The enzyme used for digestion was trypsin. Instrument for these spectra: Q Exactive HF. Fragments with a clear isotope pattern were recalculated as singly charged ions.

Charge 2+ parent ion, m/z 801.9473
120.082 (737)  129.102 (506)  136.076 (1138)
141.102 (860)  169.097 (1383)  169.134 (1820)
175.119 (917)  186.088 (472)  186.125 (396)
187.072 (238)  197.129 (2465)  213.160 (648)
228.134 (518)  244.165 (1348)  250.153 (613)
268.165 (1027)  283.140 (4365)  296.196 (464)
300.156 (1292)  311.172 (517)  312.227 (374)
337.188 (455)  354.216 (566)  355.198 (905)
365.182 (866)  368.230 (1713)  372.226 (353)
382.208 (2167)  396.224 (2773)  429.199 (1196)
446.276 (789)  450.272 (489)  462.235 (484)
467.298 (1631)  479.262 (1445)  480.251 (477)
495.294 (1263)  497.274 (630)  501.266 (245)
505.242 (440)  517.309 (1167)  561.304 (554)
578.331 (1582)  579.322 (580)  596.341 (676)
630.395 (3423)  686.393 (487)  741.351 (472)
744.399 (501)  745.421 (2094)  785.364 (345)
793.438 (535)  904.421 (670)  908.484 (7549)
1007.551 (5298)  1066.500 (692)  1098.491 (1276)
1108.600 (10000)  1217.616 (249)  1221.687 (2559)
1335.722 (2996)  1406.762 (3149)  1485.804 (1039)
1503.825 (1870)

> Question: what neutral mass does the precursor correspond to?
Computed: 1601.880 Da. Method: (m/z − 1.00728) × 2.

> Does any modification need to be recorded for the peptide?
The answer is no.

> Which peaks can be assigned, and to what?
175.119 -> y1 +R | 446.276 -> y4 +GLT | 517.309 -> y5 +A | 630.395 -> y6 +I | 745.421 -> y7 +D | 908.484 -> y8 +Y | 1007.551 -> y9 +V | 1108.600 -> y10 +T | 1221.687 -> y11 +L | 1335.722 -> y12 +N | 1406.762 -> y13 +A | 1503.825 -> y14 +P | 197.129 -> b2 +VP | 268.165 -> b3 +A | 382.208 -> b4 +N | 495.294 -> b5 +L | 596.341 -> b6 +T | 372.226 -> y3-NH3 | 1485.804 -> y14-H2O | 250.153 -> b3-H2O | 365.182 -> b4-NH3 | 578.331 -> b6-H2O | 169.134 -> a2 | 354.216 -> a4 | 467.298 -> a5 | 793.438 -> precursor-NH3++ | 141.102 -> int. PA-CO | 169.097 -> int. PA | 186.088 -> int. AN | 228.134 -> int. NL | 283.140 -> int. PAN | 300.156 -> int. DIA | 396.224 -> int. PANL | 497.274 -> int. PANLT | 136.076 -> imm(Y)

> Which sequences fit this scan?
VPANLTVYDIAGLTR (confidence 99%)

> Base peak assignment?
It is y10 at m/z 1108.600: the last 10 residues (TVYDIAGLTR), charge 1+.

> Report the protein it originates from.
Obg-like ATPase 1 (BJF96_g7614, A0A2J8BWH0), residues 83 to 97.

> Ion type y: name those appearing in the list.
y1, y4, y5, y6, y7, y8, y9, y10, y11, y12, y13 and y14.